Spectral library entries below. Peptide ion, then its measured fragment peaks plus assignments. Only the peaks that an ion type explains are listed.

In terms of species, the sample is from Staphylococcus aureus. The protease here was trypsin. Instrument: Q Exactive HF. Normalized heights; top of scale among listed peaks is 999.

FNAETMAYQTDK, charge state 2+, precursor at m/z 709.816
101.071 28 Imm-Q
102.055 36 Imm-E
120.081 999 Imm-F
129.102 81 y_1-H2O+
130.086 53 y_1-NH3+
136.076 387 Imm-Y
147.113 93 y_1+
158.093 48 int. NA-CO
173.092 32 int. AE-CO
186.087 56 int. NA
199.072 41 int. TD-H2O
201.087 42 int. AE
205.101 27 int. TM-CO
207.113 29 int. AY-CO
217.082 32 int. TD
233.095 49 int. TM
234.124 64 a_2+
235.108 33 int. AY
245.092 151 b_2-NH3+
262.119 417 b_2+
262.140 57 y_2+
284.125 24 int. AET-H2O
292.129 83 int. YQ
302.134 40 int. AET
304.132 71 int. TMA
316.130 52 b_3-NH3+
327.130 25 int. QTD-H2O
333.156 105 b_3+
344.127 36 int. ETM-H2O
345.141 25 int. QTD
362.135 32 int. ETM
363.166 25 int. AYQ
363.188 153 y_3+
473.236 70 y_4-H2O+
474.218 107 y_4-NH3+
491.246 86 y_4+
654.310 139 y_5+
725.347 127 y_6+
856.387 63 y_7+
957.435 97 y_8+
1086.479 37 y_9+
Est. probability: 0.99

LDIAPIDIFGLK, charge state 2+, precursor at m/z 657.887
120.081 999 Imm-F
129.102 148 y_1-H2O+
130.086 97 y_1-NH3+
147.113 248 y_1+
157.134 53 int. IA-CO
183.149 150 int. PI-CO
185.129 40 int. IA
201.124 207 a_2+
211.144 68 int. PI
229.118 375 b_2+
260.197 40 y_2+
300.156 52 int. DIA
314.207 42 a_3+
317.219 91 y_3+
326.171 349 int. PID
342.202 125 b_3+
397.208 38 int. DIAP
433.209 57 int. DIFG
439.255 112 int. PIDI
451.771 77 y_8++
464.287 215 y_4+
577.372 94 y_5+
643.343 36 int. PIDIFG
692.398 141 y_6+
805.481 65 y_7+
902.535 277 y_8+
973.575 80 y_9+
Est. probability: 0.99

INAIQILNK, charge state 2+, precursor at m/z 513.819
84.045 163 Imm-Q-NH3
84.081 86 Imm-K-NH3
86.097 999 Imm-L/I
87.056 46 Imm-N
101.071 75 Imm-Q
129.102 148 y_1-H2O+
130.086 60 y_1-NH3+
147.113 87 y_1+
200.139 57 a_2+
211.108 62 b_2-NH3+
228.134 196 b_2+
244.129 39 y_2-NH3+
261.156 111 y_2+
271.176 53 a_3+
299.171 128 b_3+
313.187 124 int. AIQ
355.234 43 int. IQI
374.240 93 y_3+
427.231 36 int. NAIQ
487.324 47 y_4+
615.382 38 y_5+
Est. probability: 0.99

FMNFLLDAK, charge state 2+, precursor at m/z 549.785
84.081 35 Imm-K-NH3
86.097 999 Imm-L/I
104.053 36 Imm-M
120.081 350 Imm-F
129.102 65 y_1-H2O+
130.086 39 y_1-NH3+
147.113 62 y_1+
200.140 23 y_2-H2O+
218.150 52 y_2+
251.122 98 a_2+
333.177 28 y_3+
375.203 43 int. NFL
393.159 18 b_3+
446.261 20 y_4+
706.413 20 y_6+
Est. probability: 0.99